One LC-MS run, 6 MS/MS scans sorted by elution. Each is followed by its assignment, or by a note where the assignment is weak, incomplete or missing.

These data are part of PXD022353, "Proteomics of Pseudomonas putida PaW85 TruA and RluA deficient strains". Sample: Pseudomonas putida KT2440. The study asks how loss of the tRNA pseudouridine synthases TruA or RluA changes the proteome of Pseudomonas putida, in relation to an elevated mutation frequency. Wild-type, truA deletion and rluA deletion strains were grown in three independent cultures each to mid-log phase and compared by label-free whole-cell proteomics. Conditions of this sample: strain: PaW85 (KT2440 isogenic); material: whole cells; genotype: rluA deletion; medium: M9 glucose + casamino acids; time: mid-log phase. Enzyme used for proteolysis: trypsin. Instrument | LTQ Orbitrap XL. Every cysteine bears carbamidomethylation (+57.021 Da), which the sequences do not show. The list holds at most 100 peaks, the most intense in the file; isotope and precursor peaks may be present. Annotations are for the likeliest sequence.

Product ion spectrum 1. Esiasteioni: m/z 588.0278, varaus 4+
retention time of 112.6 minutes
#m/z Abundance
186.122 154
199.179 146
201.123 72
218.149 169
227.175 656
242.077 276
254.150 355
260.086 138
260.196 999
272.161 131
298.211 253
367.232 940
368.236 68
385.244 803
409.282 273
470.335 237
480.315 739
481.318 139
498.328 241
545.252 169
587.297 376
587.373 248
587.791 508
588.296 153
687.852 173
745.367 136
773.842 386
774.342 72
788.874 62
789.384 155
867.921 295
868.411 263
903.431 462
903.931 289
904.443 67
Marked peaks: 260.196 = y2 | 687.852 = y11++ | 745.367 = y12++ | 788.874 = y13++ | 867.921 = y15++ | 903.431 = y16++ | 260.086 = b3 | 242.077 = b3-H2O | 903.931 = y16++ isotope
Potential peptides: {"GSDANVAGTSN[Deamidated]GKEWERDVDIK": "highly likely"}
Chemical formula: C97H153N29O39 | Precursor mass error: -2.5 ppm

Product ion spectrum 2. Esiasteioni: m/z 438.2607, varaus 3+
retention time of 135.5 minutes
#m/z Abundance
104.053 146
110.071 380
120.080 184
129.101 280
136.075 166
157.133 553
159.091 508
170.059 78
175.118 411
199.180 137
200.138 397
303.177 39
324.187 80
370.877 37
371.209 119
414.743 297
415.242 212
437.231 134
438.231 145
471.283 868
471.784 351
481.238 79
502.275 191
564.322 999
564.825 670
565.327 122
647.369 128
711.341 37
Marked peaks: 175.118 = y1 | 303.177 = y3 | 414.743 = y8++ | 471.283 = y9++ | 564.322 = y10++ | 371.209 = b3 | 157.133 = a2 | 159.091 = immonium W | 415.242 = y8++ isotope | 471.784 = y9++ isotope | 564.825 = y10++ isotope | 565.327 = y10++ 2nd isotope
Potential peptides: {"ALWIARINAGAR isolated at M+1": "highly likely"}
Chemical formula: C59H98N20O14

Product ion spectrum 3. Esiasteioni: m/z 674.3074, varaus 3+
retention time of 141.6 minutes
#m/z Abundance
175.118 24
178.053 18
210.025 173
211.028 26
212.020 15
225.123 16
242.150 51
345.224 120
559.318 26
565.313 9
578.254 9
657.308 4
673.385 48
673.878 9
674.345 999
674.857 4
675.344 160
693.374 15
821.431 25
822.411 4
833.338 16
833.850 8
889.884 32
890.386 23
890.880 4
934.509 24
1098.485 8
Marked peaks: 175.118 = y1 | 578.254 = y5 | 1098.485 = y9 | 833.338 = y14++ | 889.884 = y15++ | 242.150 = b2 | 225.123 = b2-NH3 | 890.386 = y15++ isotope | 890.880 = y15++ 2nd isotope
Potential peptides: {"LQIADEDHFEMISDNSR isolated at M+1": "highly likely"}
Chemical formula: C84H130N24O32S

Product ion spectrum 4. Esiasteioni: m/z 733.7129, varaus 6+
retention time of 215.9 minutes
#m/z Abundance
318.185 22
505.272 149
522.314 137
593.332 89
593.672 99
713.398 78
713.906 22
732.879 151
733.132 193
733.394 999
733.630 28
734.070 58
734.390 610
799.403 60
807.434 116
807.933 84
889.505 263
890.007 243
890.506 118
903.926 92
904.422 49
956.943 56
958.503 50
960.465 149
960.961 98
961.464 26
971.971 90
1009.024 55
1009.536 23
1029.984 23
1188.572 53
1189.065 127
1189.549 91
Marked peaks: 522.314 = y4 | 713.398 = y12++ | 889.505 = y16++ | 593.332 = y16+++ | 318.185 = b3 | 1188.572 = b20++ | 713.906 = y12++ isotope | 890.007 = y16++ isotope | 890.506 = y16++ 2nd isotope | 1189.065 = b20++ isotope
Potential peptides: {"GFLFPEHTYFHRVEPFEGANIEPAALEFTGIKLDHPLR isolated at M+2": "about even"}

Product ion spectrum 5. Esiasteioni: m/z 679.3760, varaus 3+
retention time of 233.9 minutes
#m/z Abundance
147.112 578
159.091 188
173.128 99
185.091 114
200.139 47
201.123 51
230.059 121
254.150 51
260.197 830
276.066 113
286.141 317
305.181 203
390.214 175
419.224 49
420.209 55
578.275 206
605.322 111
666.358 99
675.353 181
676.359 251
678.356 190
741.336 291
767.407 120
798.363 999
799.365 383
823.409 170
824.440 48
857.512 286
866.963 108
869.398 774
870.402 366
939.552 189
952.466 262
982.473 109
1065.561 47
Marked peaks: 147.112 = y1 | 305.181 = y3 | 420.209 = y4 | 578.275 = y6 | 741.336 = y7 | 798.363 = y8 | 869.398 = y9 | 982.473 = y10 | 866.963 = y18++ | 939.552 = b10 | 666.358 = y14-NH3++ | 185.091 = b2-H2O | 173.128 = internal TV-CO | 201.123 = internal TV | 254.150 = internal PVG | 799.365 = y8 isotope | 870.402 = y9 isotope
Potential peptides: {"TTVGILTPVGLLAGYSADASK isolated at M+2": "almost certain"}
Chemical formula: C91H152N22O30

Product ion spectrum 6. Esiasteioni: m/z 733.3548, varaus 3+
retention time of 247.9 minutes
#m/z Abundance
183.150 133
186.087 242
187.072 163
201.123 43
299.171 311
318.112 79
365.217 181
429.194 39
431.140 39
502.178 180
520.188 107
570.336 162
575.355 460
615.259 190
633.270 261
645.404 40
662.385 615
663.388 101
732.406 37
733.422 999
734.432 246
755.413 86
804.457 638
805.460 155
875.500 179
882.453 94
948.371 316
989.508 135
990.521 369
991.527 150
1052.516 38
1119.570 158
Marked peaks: 365.217 = y3 | 575.355 = y5 | 662.385 = y6 | 804.457 = y8 | 875.500 = y9 | 990.521 = y10 | 1119.570 = y11 | 187.072 = b2 | 318.112 = b3 | 201.123 = y2-NH3 | 663.388 = y6 isotope | 805.460 = y8 isotope | 991.527 = y10 isotope
Potential peptides: {"EGMM[Oxidation]AIEADIEDAAASPIFAK isolated at M+2": "highly likely"}
Chemical formula: C94H150N22O34S2